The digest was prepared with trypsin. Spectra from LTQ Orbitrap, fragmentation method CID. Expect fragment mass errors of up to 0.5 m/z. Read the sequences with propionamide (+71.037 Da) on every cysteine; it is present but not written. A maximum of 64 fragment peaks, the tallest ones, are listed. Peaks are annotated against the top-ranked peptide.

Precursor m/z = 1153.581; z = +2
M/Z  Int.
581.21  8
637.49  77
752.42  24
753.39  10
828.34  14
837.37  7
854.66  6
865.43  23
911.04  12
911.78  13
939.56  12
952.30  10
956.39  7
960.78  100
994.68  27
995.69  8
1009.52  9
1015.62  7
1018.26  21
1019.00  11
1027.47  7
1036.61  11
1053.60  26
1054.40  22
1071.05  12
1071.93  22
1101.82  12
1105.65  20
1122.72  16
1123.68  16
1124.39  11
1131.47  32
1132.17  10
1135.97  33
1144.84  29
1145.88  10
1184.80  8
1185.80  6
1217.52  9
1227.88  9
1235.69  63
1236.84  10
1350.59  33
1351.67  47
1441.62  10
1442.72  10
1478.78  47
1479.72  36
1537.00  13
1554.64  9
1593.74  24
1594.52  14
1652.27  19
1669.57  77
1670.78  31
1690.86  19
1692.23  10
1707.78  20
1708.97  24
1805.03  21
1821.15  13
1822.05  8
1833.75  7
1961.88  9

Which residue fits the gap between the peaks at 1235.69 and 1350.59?
Difference 114.90, in line with aspartate (D) (residue mass 115.03).

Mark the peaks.
y5 = 637.49, y6 = 752.42, y7 = 865.43, y8 = 994.68, y9 = 1122.72, y10 = 1235.69, y11 = 1350.59, y12 = 1478.78, y13 = 1593.74, y14 = 1707.78, y14++ = 854.66, y15 = 1821.15, y15++ = 911.04, y16++ = 960.78, y17++ = 1018.26, b8 = 828.34, b9 = 956.39, b11 = 1184.80, b13 = 1441.62, b14 = 1554.64, b15 = 1669.57, b17 = 1961.88, y14-NH3 = 1690.86, b6-H2O = 581.21, b9-NH3 = 939.56, b10-H2O or y18++ = 1053.60, prec-H2O++ = 1144.84, y6 iso1 = 753.39, y8 iso1 = 995.69, b11 iso1 = 1185.80, y10 iso1 = 1236.84, b13 iso1 = 1442.72, y12 iso1 = 1479.72, y14 iso1 = 1708.97, y15 iso1 = 1822.05

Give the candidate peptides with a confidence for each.
TVADVLNDKDIQEIDYEAVR (firm)

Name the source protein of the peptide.
Ferredoxin (CPZ25_017175, A0A4V1GME3), residues 433 to 452.

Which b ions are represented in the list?
b8, b9, b11, b13, b14, b15 and b17.

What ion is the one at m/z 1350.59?
That peak, m/z 1350.59, is y11: the last 11 residues (DIQEIDYEAVR), charge 1+.